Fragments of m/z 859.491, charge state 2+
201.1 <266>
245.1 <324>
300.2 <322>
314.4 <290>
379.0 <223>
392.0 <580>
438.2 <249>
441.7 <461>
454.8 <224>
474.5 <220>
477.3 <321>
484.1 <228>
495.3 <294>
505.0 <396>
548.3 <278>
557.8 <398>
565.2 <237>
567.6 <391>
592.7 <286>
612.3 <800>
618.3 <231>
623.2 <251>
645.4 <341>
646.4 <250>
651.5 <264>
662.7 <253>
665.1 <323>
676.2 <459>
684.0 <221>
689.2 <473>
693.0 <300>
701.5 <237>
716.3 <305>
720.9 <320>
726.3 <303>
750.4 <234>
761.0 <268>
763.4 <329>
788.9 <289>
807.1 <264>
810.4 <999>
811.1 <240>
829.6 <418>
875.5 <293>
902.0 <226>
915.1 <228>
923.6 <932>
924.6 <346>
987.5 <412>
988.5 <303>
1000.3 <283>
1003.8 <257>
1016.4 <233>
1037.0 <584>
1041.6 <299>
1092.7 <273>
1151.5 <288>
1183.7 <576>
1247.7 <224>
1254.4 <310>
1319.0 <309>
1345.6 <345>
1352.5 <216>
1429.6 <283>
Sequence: unknown

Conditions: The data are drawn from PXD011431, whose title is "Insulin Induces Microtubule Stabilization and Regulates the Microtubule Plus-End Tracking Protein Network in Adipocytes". Organisms in this study: Rattus norvegicus and Mus musculus. MS2 resolution: low (0.5 m/z tolerance).